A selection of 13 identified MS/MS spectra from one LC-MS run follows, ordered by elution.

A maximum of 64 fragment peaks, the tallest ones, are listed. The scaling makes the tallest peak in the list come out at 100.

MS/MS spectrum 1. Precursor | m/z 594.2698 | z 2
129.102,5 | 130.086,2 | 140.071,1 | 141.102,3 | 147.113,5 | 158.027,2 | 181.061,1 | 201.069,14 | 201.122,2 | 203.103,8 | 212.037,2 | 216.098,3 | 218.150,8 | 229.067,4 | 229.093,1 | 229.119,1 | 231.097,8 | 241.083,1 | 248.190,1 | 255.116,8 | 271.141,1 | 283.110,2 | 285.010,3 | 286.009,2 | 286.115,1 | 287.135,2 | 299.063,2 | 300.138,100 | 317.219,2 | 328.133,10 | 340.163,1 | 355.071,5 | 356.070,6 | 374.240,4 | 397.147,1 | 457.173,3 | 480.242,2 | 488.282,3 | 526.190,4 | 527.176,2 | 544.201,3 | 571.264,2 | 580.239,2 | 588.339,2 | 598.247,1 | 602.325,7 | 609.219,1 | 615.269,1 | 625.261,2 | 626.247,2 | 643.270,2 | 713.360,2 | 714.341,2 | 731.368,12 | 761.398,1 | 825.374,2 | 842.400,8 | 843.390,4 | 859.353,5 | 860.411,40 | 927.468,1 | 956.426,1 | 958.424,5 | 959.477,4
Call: C[+125.0477]VEENNGVAK
Confidence: 90%
From protein: Neutral amino acid transporter B(0) (SLC1A5, Q15758)
Peaks accounted for:
m/z 129.102: y1-H2O
m/z 130.086: y1-NH3
m/z 147.113: y1
m/z 201.069: a1
m/z 201.122: y2-NH3
m/z 218.150: y2
m/z 229.093: internal NN
m/z 229.119: internal VE
m/z 271.141: internal NGV
m/z 286.115: internal NNG
m/z 300.138: a2
m/z 317.219: y3
m/z 328.133: b2
m/z 374.240: y4
m/z 457.173: b3
m/z 480.242: y9 2+
m/z 488.282: y5
m/z 602.325: y6
m/z 713.360: y7-H2O
m/z 714.341: y7-NH3
m/z 731.368: y7
m/z 842.400: y8-H2O
m/z 843.390: y8-NH3
m/z 860.411: y8
m/z 959.477: y9

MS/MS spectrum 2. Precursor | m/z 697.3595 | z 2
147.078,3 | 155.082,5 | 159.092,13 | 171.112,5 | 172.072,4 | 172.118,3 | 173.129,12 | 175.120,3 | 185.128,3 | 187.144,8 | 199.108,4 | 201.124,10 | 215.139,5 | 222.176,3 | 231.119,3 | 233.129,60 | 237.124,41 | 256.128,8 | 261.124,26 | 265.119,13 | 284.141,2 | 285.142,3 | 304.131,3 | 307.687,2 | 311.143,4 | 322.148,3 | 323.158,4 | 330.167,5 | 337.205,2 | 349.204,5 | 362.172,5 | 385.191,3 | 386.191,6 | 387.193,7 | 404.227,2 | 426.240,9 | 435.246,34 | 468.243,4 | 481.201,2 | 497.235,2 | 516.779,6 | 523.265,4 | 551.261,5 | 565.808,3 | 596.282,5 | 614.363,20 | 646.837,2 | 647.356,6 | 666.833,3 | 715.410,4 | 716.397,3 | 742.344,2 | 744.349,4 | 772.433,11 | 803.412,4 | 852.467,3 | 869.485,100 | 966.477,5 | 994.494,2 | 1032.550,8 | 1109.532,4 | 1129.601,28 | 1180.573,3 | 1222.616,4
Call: TYPYPGTPITQR
Confidence: 99%
Intensity explained: 72%
From protein: F-box only protein 42 (FBXO42, Q6P3S6)
Peaks accounted for:
m/z 155.082: internal PG
m/z 171.112: internal TP-CO
m/z 175.120: y1
m/z 187.144: internal IT-CO
m/z 199.108: internal TP
m/z 215.139: internal IT
m/z 233.129: internal YP-CO
m/z 237.124: a2
m/z 256.128: internal PGT
m/z 261.124: internal YP
m/z 265.119: b2
m/z 349.204: y6-H2O 2+
m/z 362.172: b3
m/z 404.227: y3
m/z 426.240: y8-H2O 2+
m/z 435.246: y8 2+
m/z 516.779: y9 2+
m/z 614.363: y5
m/z 646.837: y11 2+
m/z 715.410: y6
m/z 772.433: y7
m/z 852.467: y8-NH3
m/z 869.485: y8
m/z 1032.550: y9
m/z 1129.601: y10

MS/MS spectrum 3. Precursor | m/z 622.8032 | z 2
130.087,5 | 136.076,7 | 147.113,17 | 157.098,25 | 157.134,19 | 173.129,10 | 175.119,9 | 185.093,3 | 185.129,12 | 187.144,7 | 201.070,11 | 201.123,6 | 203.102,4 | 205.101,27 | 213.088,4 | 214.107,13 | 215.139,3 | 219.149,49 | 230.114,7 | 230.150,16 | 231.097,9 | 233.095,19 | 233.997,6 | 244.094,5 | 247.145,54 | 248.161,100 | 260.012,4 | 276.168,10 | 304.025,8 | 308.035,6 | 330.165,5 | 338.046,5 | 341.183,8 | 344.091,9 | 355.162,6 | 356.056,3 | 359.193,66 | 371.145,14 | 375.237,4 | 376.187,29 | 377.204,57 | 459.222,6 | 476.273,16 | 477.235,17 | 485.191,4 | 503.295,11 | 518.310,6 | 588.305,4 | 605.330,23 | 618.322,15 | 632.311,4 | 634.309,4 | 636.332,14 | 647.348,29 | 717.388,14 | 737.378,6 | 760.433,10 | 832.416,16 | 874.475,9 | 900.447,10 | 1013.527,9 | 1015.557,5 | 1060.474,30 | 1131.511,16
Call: LAC[+125.0477]DVDQVTR
Confidence: 90%
From protein: DNA-dependent protein kinase catalytic subunit (PRKDC, P78527)
Peaks accounted for:
m/z 157.134: a2
m/z 175.119: y1
m/z 185.129: b2
m/z 276.168: y2
m/z 375.237: y3
m/z 503.295: y4
m/z 618.322: y5
m/z 717.388: y6
m/z 832.416: y7
m/z 1060.474: y8
m/z 1131.511: y9

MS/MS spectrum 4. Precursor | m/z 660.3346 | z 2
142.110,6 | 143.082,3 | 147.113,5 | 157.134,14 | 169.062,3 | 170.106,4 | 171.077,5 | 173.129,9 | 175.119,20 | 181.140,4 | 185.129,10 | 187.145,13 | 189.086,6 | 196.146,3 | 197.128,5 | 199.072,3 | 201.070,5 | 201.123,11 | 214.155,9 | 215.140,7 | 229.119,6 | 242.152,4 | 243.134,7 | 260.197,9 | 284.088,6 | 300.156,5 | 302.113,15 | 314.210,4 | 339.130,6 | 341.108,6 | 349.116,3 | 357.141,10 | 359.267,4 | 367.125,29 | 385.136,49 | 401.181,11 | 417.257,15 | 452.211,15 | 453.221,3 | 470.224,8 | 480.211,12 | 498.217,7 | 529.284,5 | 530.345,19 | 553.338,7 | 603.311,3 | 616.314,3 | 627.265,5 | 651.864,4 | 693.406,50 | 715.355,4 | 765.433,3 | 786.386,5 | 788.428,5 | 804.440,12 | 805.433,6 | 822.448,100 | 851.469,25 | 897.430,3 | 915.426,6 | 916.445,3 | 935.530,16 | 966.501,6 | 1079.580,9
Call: [Gln->pyro-Glu]-QGDTIEYLK[GG]R
Confidence: 99%
Intensity explained: 58%
From protein: Transmembrane protein 192 (TMEM192, Q8IY95)
Peaks accounted for:
m/z 169.062: b2
m/z 175.119: y1
m/z 187.145: internal TI-CO
m/z 197.128: internal TI-H2O
m/z 215.140: internal TI
m/z 243.134: internal IE
m/z 284.088: b3
m/z 357.141: a4
m/z 367.125: b4-H2O
m/z 385.136: b4
m/z 417.257: y2
m/z 470.224: a5
m/z 480.211: b5-H2O
m/z 498.217: b5
m/z 530.345: y3
m/z 627.265: b6
m/z 693.406: y4
m/z 804.440: y5-H2O
m/z 822.448: y5
m/z 935.530: y6

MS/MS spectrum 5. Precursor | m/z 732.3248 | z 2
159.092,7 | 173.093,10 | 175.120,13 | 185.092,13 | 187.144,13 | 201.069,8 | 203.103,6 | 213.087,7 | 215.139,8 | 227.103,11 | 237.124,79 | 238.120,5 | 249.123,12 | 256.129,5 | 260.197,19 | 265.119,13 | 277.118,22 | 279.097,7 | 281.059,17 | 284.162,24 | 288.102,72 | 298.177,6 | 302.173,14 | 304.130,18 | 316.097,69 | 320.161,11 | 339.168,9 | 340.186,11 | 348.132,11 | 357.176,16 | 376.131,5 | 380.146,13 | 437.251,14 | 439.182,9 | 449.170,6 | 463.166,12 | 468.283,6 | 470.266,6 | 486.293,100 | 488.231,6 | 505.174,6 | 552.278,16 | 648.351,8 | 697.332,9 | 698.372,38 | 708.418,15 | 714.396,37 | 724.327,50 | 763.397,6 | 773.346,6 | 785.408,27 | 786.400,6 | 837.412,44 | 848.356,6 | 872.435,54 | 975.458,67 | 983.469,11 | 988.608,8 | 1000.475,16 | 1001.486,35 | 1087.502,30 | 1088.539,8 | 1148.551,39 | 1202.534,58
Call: SC[+125.0477]FESSPDPELK
Confidence: 90%
From protein: Serine/arginine repetitive matrix protein 2 (SRRM2, Q9UQ35)
Peaks accounted for:
m/z 260.197: y2
m/z 288.102: a2
m/z 316.097: b2
m/z 340.186: internal PEL
m/z 439.182: internal PDPE
m/z 463.166: b3
m/z 468.283: y4-H2O
m/z 486.293: y4
m/z 505.174: internal C[+125.0477]FE
m/z 698.372: y6
m/z 785.408: y7
m/z 872.435: y8
m/z 983.469: y9-H2O
m/z 1001.486: y9
m/z 1148.551: y10

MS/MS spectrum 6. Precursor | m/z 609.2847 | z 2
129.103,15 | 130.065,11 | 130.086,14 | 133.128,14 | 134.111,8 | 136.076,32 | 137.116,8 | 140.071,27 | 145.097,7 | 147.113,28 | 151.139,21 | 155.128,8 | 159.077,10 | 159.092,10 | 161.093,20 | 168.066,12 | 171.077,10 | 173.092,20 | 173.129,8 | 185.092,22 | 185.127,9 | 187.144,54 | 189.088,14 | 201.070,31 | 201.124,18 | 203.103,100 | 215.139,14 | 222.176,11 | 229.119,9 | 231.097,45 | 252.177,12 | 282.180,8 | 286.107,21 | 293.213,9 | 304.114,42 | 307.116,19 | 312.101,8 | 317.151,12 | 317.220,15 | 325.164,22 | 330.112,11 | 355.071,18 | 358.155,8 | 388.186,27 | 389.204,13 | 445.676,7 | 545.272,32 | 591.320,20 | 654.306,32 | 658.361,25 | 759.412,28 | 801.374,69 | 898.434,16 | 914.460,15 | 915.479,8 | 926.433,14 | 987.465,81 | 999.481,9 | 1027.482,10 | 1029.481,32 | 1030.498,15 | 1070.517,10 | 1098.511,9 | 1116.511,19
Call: TEC[+125.0477]TLC[+125.0477]GIK
Confidence: 90%
From protein: Zinc finger homeobox protein 3 (ZFHX3, Q15911)
Peaks accounted for:
m/z 129.103: y1-H2O
m/z 130.086: y1-NH3
m/z 147.113: y1
m/z 203.103: a2
m/z 231.097: b2
m/z 317.220: y3
m/z 545.272: y4
m/z 658.361: y5
m/z 759.412: y6
m/z 987.465: y7
m/z 1098.511: y8-H2O
m/z 1116.511: y8

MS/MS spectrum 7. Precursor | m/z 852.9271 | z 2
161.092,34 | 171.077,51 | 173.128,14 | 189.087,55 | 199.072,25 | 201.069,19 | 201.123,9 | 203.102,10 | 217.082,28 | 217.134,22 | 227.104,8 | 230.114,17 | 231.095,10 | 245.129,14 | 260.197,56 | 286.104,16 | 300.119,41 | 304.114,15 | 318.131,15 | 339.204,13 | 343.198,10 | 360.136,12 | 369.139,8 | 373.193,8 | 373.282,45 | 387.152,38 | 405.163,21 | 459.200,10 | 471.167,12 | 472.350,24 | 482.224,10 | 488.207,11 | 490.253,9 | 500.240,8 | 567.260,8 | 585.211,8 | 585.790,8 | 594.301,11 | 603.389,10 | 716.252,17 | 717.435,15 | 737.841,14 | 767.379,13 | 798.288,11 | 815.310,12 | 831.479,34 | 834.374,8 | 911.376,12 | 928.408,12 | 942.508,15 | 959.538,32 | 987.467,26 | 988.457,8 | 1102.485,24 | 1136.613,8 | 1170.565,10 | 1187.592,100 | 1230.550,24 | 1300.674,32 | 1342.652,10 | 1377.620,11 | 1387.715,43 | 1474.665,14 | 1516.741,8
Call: TSESLC[+125.0477]QNNMVILK
Confidence: 90%
From protein: Exportin-1 (XPO1, O14980)
Peaks accounted for:
m/z 161.092: a2
m/z 171.077: b2-H2O
m/z 173.128: internal SL-CO
m/z 189.087: b2
m/z 199.072: internal SE-H2O
m/z 201.123: internal SL
m/z 217.082: internal SE
m/z 260.197: y2
m/z 286.104: internal SES-H2O
m/z 300.119: b3-H2O
m/z 304.114: internal SES
m/z 318.131: b3
m/z 360.136: internal NNM
m/z 373.282: y3
m/z 387.152: b4-H2O
m/z 405.163: b4
m/z 459.200: internal NNMV
m/z 471.167: internal C[+125.0477]QN
m/z 472.350: y4
m/z 500.240: b5-H2O
m/z 585.211: internal C[+125.0477]QNN
m/z 585.790: y9-NH3 2+
m/z 594.301: y9 2+
m/z 603.389: y5
m/z 717.435: y6
m/z 831.479: y7
m/z 942.508: y8-NH3
m/z 959.538: y8
m/z 1170.565: y9-NH3
m/z 1187.592: y9
m/z 1300.674: y10
m/z 1387.715: y11
m/z 1516.741: y12

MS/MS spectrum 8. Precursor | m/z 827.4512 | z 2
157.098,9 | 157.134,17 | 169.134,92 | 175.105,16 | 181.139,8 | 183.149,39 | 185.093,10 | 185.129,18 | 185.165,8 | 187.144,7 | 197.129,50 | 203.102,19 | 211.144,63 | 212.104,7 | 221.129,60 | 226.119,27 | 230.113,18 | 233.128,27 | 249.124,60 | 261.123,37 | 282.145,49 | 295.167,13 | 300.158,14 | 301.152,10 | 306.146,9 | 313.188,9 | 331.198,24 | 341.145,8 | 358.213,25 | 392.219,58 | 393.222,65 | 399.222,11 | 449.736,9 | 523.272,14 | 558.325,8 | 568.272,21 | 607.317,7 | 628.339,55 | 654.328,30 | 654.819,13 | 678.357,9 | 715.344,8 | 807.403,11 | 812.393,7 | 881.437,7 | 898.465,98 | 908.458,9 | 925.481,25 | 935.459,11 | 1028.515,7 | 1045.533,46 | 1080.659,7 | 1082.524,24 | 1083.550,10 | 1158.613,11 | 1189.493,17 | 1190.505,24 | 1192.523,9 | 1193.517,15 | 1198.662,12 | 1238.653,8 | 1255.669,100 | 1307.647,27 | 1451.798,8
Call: TTPVPLFPNENLPSK
Confidence: 99%
Intensity explained: 37%
From protein: La-related protein 6 (LARP6, Q9BRS8)
Peaks accounted for:
m/z 175.105: a2
m/z 185.093: b2-H2O
m/z 203.102: b2
m/z 282.145: b3-H2O
m/z 300.158: b3
m/z 313.188: y3-H2O
m/z 331.198: y3
m/z 341.145: internal PNE
m/z 358.213: internal PLF
m/z 399.222: b4
m/z 449.736: y8 2+
m/z 523.272: y9 2+
m/z 558.325: y5
m/z 568.272: internal PNENL
m/z 628.339: y11 2+
m/z 881.437: y8-NH3
m/z 898.465: y8
m/z 1028.515: y9-NH3
m/z 1045.533: y9
m/z 1158.613: y10
m/z 1238.653: y11-NH3
m/z 1255.669: y11
m/z 1451.798: y13

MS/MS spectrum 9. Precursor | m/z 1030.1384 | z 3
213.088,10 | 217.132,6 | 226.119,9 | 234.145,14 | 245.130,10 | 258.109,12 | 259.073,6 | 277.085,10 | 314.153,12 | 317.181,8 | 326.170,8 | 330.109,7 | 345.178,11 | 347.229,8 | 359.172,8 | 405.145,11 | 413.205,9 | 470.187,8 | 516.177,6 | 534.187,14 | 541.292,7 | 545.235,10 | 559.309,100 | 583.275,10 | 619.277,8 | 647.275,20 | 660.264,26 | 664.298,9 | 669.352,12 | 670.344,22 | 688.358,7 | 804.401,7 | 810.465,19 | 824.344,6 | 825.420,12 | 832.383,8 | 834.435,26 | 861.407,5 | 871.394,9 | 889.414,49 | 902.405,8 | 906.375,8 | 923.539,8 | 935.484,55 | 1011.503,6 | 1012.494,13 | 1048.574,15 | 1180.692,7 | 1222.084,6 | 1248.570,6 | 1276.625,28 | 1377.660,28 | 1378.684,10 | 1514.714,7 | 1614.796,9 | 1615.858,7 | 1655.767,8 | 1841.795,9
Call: AGEM[+15.9949]ELK[+114.0429]PFNGEDYTC[+125.0477]ITFQPDLSK
Confidence: 90%
From protein: DNA topoisomerase 2-alpha (TOP2A, P11388)
Peaks accounted for:
m/z 213.088: internal PD
m/z 217.132: internal PF-CO
m/z 226.119: internal QP
m/z 234.145: y2
m/z 245.130: internal PF
m/z 258.109: b3
m/z 259.073: internal EM[+15.9949]-H2O
m/z 277.085: internal EM[+15.9949]
m/z 326.170: internal PDL
m/z 347.229: y3
m/z 359.172: internal PFN
m/z 405.145: b4
m/z 413.205: internal PDLS
m/z 470.187: b5-CH4SO
m/z 516.177: b5-H2O
m/z 534.187: b5
m/z 545.235: internal PFNGE
m/z 559.309: y5
m/z 583.275: b6-CH4SO
m/z 619.277: a6
m/z 647.275: b6
m/z 660.264: internal PFNGED
m/z 669.352: y6-H2O
m/z 670.344: y6-NH3
m/z 834.435: y7
m/z 871.394: b7-H2O
m/z 889.414: b7
m/z 935.484: y8
m/z 1048.574: y9
m/z 1276.625: y10
m/z 1655.767: y13

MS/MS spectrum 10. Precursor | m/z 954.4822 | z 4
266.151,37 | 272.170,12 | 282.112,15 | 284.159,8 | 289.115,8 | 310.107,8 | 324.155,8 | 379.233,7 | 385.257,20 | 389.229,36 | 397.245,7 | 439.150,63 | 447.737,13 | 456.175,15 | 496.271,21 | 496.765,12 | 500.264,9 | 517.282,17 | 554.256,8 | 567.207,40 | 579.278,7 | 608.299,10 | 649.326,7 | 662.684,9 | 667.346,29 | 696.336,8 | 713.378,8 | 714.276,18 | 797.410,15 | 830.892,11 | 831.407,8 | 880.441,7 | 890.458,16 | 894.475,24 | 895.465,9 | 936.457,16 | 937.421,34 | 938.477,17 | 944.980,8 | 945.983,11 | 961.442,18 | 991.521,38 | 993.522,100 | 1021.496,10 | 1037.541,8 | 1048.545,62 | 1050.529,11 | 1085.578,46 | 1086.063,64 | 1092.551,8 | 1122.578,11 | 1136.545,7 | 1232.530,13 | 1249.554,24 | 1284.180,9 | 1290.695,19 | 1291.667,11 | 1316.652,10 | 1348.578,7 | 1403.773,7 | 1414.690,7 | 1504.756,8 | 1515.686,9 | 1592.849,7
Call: SNSPPALGPEAC[+125.0477]PVSLPSPPEASTLK[+114.0429]GPPPEADLPR
Confidence: 90%
From protein: Sharpin (SHARPIN, Q9H0F6)
Peaks accounted for:
m/z 266.151: internal PPA
m/z 272.170: y2
m/z 284.159: internal PVS
m/z 289.115: b3
m/z 324.155: internal PPE
m/z 379.233: internal PPAL
m/z 385.257: y3
m/z 397.245: internal PVSL
m/z 447.737: y8 2+
m/z 496.271: y9 2+
m/z 554.256: b6
m/z 579.278: internal PSPPEA
m/z 649.326: b7-H2O
m/z 662.684: y18 3+
m/z 667.346: b7
m/z 797.410: y7
m/z 894.475: y8
m/z 944.980: y17 2+
m/z 991.521: y9
m/z 993.522: y18 2+
m/z 1021.496: b11
m/z 1048.545: y10
m/z 1085.578: y20 2+
m/z 1232.530: b12-NH3
m/z 1249.554: b12
m/z 1290.695: y11
m/z 1403.773: y12
m/z 1515.686: b15-NH3

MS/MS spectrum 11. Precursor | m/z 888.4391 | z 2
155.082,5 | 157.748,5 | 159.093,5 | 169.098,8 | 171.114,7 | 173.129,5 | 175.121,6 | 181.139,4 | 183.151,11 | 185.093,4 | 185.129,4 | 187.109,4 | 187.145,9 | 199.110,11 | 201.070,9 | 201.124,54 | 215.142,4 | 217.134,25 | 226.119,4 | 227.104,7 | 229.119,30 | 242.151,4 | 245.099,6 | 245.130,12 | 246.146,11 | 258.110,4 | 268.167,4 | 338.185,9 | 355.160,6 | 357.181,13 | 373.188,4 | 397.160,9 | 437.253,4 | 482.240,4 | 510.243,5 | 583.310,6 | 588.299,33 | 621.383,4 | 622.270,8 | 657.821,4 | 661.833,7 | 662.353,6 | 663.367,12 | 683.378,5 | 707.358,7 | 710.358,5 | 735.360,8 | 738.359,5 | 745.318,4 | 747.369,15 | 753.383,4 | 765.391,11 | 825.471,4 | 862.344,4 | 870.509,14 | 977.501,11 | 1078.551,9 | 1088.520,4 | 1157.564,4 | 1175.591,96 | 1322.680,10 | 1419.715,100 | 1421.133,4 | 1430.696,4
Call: DLQPFPTC[+125.0477]QALVYR
Confidence: 90%
From protein: Ribosome biogenesis protein BOP1 (BOP1, Q14137)
Peaks accounted for:
m/z 171.114: internal PT-CO
m/z 175.121: y1
m/z 185.129: internal AL
m/z 199.110: internal PT
m/z 201.124: a2
m/z 217.134: internal PF-CO
m/z 226.119: internal QP
m/z 229.119: b2
m/z 242.151: internal LQ
m/z 245.130: internal PF
m/z 338.185: y2
m/z 357.181: b3
m/z 373.188: internal QPF
m/z 437.253: y3
m/z 588.299: y9 2+
m/z 621.383: y5
m/z 661.833: y10 2+
m/z 710.358: y11 2+
m/z 765.391: y12-H2O 2+
m/z 977.501: y7
m/z 1078.551: y8
m/z 1157.564: y9-H2O
m/z 1175.591: y9
m/z 1322.680: y10
m/z 1419.715: y11

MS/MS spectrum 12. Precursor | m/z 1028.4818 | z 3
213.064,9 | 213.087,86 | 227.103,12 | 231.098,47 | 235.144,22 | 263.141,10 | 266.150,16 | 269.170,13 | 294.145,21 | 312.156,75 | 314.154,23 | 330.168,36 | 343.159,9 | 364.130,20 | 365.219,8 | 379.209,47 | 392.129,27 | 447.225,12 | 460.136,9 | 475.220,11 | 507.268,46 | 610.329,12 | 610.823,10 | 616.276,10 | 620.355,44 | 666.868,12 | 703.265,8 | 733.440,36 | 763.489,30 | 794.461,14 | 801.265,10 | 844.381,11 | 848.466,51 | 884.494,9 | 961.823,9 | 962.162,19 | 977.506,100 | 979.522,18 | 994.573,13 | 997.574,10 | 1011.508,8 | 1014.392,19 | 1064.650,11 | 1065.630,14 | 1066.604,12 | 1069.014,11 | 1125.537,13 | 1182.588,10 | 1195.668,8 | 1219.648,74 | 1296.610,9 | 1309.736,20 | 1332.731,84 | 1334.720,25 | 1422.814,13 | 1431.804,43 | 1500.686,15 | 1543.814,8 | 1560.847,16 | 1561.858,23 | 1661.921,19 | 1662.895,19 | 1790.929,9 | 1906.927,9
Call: ETVYC[+125.0477]LNDDDETEVLK[+114.0429]EDIIQGFR
Confidence: 90%
From protein: X-ray repair cross-complementing protein 5 (XRCC5, P13010)
Peaks accounted for:
m/z 213.087: b2-H2O
m/z 231.098: b2
m/z 235.144: internal VY-CO
m/z 263.141: internal VY
m/z 312.156: b3-H2O
m/z 330.168: b3
m/z 379.209: y3
m/z 392.129: internal YC[+125.0477]
m/z 460.136: internal NDDD
m/z 475.220: b4-H2O
m/z 507.268: y4
m/z 610.329: y9 2+
m/z 620.355: y5
m/z 666.868: y10 2+
m/z 733.440: y6
m/z 848.466: y7
m/z 977.506: y8
m/z 1125.537: y18 2+
m/z 1219.648: y9
m/z 1332.731: y10
m/z 1431.804: y11
m/z 1543.814: y12-NH3
m/z 1560.847: y12
m/z 1561.858: y12 iso1
m/z 1790.929: y14

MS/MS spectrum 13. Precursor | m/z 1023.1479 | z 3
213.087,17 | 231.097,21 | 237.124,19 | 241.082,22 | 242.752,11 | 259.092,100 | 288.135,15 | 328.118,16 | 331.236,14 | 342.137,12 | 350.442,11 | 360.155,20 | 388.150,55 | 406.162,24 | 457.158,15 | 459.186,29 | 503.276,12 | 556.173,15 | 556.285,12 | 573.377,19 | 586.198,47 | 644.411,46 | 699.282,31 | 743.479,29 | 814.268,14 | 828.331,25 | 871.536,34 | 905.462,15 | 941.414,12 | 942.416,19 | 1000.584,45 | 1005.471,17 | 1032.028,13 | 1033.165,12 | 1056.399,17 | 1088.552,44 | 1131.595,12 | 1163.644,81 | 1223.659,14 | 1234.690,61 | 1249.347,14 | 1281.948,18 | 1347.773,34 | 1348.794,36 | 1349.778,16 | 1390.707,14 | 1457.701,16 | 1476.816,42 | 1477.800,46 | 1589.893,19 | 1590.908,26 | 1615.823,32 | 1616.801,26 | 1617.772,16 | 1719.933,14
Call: EEFASTC[+125.0477]PDDEEIELAYEQVAK[+114.0429]ALK
Confidence: 90%
From protein: Chloride intracellular channel protein 1 (CLIC1, O00299)
Peaks accounted for:
m/z 213.087: internal PD
m/z 231.097: a2
m/z 241.082: b2-H2O
m/z 259.092: b2
m/z 328.118: internal PDD
m/z 331.236: y3
m/z 388.150: b3-H2O
m/z 406.162: b3
m/z 457.158: internal PDDE
m/z 459.186: b4-H2O
m/z 556.173: internal C[+125.0477]PDD
m/z 573.377: y4
m/z 586.198: internal PDDEE
m/z 644.411: y5
m/z 699.282: internal PDDEEI
m/z 743.479: y6
m/z 871.536: y7
m/z 1000.584: y8
m/z 1163.644: y9
m/z 1234.690: y10
m/z 1347.773: y11
m/z 1476.816: y12
m/z 1589.893: y13
m/z 1590.908: y13 iso1

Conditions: This one is from Homo sapiens. The study asks how cells tolerate RNA damage caused by the chemotherapeutic nucleoside analogue azacytidine, and identifies RNF25 as a resistance factor and GCN1/GCN2 as mediators of the integrated stress response. Triple-SILAC-labelled HAP1 cells of different genotypes (control AAVS, RNF25, GCN1 or GCN2 knockout) were treated with cytidine or azacytidine for 4 hours. Labels were pooled, and ubiquitylome (diGly) and phosphoproteome enrichments were analysed. Recorded for this sample: strain: HAP1; material: cells; dose: 5 µM; time: 4 hours; extract: diGly (ubiquitin remnant) peptide enrichment. Enzyme: trypsin. Data were collected with HCD fragmentation on Q Exactive Plus.